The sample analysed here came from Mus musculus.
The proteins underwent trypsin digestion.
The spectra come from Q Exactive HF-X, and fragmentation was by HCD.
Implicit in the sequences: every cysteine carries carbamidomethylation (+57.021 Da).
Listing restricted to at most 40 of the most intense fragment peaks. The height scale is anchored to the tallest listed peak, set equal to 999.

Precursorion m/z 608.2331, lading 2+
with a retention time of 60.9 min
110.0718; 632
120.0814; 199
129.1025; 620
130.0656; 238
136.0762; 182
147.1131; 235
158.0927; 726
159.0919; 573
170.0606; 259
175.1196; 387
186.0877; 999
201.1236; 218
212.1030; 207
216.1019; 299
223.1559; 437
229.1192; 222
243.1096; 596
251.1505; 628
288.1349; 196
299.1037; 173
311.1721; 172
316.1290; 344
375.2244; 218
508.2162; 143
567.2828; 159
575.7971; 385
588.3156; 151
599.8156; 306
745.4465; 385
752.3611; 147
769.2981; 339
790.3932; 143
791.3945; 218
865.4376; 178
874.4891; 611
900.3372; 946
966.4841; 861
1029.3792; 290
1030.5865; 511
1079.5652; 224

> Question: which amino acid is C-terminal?
Arginine (R)

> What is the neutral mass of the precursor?
1214.452 Da, the result of (m/z minus 1.00728) times 2.

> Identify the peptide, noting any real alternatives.
  WEMCTSMDR (0.99)

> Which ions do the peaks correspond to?
175.12 y1 +R, 508.22 y4 +SMD, 769.30 y6 +CT, 900.34 y7 +M, 1029.38 y8 +E, 316.13 b2 +WE, 158.09 y1-NH3, 288.13 a2, 159.09 immonium W
Likely interfering peptide: NAGVEGSLIVEK/2 at m/z 608.33, with 147.11 y1, 186.09 b2, 243.11 b3, 375.22 y3, 745.45 y7, 874.49 y8